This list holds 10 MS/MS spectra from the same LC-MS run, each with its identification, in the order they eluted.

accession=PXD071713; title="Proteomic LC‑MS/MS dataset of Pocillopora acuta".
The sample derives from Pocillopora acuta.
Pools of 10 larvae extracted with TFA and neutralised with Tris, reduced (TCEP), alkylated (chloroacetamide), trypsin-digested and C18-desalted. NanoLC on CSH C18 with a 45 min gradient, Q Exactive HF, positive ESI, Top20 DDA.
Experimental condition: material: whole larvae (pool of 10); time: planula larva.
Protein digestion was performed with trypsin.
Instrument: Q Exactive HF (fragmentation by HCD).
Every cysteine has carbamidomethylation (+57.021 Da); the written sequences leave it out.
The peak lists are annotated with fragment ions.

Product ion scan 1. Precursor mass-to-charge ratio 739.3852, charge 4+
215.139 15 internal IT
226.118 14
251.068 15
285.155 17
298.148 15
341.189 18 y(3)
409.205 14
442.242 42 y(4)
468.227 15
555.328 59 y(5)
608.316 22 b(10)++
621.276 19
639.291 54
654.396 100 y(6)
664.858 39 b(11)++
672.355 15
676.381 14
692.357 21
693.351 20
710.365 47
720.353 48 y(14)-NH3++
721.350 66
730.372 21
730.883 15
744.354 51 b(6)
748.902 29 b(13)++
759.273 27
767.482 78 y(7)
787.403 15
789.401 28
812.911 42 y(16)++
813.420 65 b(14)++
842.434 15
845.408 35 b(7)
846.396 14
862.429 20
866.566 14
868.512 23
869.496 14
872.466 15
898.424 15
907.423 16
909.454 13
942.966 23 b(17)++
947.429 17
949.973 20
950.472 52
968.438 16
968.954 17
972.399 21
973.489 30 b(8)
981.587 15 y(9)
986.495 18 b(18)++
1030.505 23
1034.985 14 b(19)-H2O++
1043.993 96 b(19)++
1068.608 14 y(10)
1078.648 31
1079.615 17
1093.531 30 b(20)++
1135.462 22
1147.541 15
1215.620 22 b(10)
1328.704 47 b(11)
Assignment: IREETDTKIELPAEGSDSDVIVITGHK at M+2, 99%
Bonds covered: 15 of 26

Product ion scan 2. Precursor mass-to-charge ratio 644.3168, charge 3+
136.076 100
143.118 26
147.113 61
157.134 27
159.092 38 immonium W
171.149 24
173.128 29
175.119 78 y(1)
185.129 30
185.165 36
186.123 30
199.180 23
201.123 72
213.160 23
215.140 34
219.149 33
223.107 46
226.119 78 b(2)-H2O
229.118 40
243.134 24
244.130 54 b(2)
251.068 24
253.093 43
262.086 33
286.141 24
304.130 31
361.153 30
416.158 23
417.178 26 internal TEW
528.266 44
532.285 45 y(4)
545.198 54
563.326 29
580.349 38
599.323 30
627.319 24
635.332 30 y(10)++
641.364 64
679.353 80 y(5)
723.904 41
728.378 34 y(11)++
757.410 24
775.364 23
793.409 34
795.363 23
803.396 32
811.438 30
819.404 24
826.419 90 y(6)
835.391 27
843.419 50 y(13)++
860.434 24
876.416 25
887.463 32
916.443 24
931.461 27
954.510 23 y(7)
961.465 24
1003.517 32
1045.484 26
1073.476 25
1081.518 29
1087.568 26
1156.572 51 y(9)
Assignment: DKTEWISDKFFTQQR at M+2, 90%
Bonds covered: 9 of 14

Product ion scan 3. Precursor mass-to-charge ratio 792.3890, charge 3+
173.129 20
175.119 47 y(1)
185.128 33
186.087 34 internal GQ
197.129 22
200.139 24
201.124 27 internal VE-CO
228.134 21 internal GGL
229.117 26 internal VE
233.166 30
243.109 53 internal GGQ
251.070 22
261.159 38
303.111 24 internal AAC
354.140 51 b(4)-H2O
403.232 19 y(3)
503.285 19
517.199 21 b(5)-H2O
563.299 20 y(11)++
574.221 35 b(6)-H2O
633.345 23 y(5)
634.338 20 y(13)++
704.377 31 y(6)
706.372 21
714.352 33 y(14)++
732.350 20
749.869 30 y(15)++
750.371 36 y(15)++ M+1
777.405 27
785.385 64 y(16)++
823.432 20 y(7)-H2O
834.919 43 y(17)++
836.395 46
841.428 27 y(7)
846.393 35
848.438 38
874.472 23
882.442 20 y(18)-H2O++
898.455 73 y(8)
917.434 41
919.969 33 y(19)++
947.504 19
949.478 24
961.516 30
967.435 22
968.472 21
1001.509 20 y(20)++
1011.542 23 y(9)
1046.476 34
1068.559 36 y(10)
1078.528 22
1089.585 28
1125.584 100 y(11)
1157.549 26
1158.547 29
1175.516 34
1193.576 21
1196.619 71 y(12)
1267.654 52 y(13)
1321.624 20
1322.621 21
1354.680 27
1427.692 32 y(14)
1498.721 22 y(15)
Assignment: EGGQYGLVAACAAGGLGHAMVVER at M+2, 99%
Bonds covered: 17 of 23

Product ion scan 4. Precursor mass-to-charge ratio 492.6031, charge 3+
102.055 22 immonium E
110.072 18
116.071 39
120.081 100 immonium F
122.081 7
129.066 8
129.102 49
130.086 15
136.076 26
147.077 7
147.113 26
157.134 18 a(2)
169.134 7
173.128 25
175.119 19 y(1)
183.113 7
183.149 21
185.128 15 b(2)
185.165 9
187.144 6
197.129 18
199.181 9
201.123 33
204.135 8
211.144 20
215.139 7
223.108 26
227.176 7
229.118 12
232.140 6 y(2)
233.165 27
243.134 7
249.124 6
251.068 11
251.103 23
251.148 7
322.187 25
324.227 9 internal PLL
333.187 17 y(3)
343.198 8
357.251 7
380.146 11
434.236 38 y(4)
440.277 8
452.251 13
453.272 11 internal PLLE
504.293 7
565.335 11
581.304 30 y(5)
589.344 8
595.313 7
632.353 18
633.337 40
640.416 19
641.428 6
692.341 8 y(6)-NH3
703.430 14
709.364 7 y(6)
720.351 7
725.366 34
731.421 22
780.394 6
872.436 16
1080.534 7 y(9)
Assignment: IAPLLEEQFTTGR at M+1, 99%
Bonds covered: 8 of 12

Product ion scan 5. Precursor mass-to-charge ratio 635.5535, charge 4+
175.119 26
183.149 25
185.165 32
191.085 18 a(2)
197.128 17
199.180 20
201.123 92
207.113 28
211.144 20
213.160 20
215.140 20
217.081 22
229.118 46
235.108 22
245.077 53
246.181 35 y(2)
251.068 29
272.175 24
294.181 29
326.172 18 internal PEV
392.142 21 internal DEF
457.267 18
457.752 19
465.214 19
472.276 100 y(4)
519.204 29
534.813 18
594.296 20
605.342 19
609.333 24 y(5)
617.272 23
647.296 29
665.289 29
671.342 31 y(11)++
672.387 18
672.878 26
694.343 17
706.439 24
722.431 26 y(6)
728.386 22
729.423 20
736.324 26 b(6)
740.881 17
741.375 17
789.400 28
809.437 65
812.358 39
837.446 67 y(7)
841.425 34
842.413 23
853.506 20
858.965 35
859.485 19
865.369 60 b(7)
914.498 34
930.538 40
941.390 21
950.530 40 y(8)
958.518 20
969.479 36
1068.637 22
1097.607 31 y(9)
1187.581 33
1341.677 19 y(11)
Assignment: SMKPYEEMSIDEFLDLHPEVK at M+2, 99%
Bonds covered: 10 of 20

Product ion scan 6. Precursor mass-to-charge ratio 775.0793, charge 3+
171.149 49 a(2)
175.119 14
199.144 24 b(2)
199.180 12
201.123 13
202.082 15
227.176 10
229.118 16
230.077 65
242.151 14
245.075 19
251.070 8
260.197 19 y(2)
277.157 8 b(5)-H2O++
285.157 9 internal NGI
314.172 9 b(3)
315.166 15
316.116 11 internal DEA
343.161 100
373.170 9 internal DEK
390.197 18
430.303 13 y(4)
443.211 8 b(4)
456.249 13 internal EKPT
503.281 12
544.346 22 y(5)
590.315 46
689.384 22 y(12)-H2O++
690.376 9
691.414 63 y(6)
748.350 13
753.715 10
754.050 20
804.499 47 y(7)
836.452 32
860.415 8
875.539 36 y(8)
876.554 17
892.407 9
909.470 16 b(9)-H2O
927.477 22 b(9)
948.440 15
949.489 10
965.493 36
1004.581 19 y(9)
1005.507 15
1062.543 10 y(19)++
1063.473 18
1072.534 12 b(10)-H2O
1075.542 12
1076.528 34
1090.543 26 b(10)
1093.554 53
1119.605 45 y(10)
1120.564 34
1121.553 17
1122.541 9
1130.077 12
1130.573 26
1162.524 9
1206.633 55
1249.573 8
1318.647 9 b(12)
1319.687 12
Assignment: VVDEKPTGTYLDEALFNGILK at M+1, 99%
Bonds covered: 13 of 20

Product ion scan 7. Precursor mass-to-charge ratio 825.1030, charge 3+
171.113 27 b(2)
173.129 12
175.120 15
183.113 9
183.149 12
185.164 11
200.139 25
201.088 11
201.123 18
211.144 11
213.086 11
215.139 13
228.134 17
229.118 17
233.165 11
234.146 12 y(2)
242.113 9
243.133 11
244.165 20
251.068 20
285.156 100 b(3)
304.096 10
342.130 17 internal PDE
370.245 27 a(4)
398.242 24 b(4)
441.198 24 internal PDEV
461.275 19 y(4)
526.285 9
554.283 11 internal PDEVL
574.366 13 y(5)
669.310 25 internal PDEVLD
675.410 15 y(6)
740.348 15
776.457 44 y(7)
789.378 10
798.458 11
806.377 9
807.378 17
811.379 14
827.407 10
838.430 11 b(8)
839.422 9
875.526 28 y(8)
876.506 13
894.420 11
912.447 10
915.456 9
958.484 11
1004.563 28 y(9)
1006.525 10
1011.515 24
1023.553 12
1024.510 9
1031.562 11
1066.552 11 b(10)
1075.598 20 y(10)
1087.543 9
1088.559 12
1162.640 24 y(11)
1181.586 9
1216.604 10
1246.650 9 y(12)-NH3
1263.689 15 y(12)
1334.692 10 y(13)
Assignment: AVNIPDEVLDAATSAEVTTLNLSK at M+2, 99%
Bonds covered: 16 of 23

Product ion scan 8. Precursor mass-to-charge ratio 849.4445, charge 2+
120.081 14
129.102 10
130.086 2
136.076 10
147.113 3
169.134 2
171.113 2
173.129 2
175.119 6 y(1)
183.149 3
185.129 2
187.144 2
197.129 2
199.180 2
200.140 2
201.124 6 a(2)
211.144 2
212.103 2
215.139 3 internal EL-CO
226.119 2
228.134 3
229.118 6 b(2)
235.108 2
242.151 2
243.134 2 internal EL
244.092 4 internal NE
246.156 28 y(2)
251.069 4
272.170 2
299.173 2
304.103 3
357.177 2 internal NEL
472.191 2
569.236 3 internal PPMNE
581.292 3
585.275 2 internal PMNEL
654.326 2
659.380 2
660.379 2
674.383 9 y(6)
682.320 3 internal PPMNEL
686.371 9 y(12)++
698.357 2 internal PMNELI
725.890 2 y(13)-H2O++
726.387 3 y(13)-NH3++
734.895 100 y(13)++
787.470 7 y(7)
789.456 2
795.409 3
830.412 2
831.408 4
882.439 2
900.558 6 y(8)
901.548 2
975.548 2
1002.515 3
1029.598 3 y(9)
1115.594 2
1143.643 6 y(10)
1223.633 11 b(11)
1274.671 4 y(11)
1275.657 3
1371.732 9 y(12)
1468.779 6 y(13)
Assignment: VEPPMNELISLLDAR at M+1, 90%
Bonds covered: 11 of 14

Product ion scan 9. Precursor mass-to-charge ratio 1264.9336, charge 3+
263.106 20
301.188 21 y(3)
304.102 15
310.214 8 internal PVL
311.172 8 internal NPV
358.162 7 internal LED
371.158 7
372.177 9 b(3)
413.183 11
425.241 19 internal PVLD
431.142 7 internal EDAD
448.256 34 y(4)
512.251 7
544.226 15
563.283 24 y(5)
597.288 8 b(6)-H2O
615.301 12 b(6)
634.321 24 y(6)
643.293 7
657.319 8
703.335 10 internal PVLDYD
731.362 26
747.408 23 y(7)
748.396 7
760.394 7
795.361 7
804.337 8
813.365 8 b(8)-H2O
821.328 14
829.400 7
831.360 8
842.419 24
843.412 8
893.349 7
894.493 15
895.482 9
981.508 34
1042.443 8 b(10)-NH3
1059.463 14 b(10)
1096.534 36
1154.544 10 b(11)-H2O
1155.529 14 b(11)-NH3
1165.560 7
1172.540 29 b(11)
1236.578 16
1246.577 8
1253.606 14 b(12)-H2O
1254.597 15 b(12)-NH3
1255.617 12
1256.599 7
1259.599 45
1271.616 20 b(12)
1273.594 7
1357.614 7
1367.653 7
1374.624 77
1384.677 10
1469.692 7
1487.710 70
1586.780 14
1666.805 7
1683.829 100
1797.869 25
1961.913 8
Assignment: IEEATASENNLVLEDADYNPVLDYDSYLAN[+0.9840]FGPK at M+2, 90%
Bonds covered: 10 of 33

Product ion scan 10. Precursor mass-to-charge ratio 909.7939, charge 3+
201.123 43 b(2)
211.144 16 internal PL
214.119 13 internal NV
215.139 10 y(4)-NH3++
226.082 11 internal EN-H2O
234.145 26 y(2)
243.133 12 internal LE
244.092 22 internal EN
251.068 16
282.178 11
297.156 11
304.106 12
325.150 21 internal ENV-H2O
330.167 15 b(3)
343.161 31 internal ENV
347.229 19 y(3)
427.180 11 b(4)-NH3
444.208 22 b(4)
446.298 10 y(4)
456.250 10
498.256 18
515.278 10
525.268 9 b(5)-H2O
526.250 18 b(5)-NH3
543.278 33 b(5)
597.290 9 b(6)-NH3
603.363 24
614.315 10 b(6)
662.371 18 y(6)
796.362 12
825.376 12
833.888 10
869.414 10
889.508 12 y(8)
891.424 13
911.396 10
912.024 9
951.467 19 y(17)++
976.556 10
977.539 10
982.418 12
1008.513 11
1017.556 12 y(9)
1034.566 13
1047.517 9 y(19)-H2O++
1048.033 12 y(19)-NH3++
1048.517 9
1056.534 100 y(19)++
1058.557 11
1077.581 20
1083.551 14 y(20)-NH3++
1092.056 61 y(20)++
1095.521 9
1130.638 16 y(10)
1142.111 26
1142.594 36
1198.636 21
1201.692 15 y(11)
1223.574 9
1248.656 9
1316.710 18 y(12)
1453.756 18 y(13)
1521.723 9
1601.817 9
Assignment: SLENVAPLADDFHDALQNLSEVISK at M+2, 99%
Bonds covered: 16 of 24